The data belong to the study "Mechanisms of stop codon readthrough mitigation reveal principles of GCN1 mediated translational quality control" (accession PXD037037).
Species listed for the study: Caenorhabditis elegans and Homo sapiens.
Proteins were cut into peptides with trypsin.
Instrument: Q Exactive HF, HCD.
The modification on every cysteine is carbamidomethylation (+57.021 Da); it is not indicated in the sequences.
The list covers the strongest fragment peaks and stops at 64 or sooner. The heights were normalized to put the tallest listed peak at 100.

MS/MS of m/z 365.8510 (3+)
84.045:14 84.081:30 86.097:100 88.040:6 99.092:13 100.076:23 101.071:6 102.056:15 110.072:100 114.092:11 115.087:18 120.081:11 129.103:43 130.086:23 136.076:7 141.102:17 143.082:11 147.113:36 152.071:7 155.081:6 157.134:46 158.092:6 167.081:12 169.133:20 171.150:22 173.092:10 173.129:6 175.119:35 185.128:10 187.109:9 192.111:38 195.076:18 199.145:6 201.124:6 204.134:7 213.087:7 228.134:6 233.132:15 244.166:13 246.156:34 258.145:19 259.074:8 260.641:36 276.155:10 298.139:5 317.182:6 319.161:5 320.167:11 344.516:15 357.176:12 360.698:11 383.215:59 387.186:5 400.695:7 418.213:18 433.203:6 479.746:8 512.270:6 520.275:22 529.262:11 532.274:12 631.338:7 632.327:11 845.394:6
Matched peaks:
86.097	imm L/I
88.040	imm D
110.072	imm H
158.092	y1-NH3
173.129	internal SL-CO
175.119	y1
192.111	y3²⁺
201.124	internal SL
233.132	a2
246.156	y2
260.641	y4²⁺
317.182	y5²⁺
344.516	prec-CH4SO³⁺
360.698	y6²⁺
383.215	y3
418.213	y7²⁺
512.270	b5-CH4SO
520.275	y4
Best candidate: M(+15.99)IDSLHHAR - 99%
Error: +1.9 ppm
Bond coverage: 7 of 8
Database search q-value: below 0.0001
From protein: Intermediate filament protein ifa-4 (ifa-4, P90900)
Order not fixed by the main ion series: M1-I2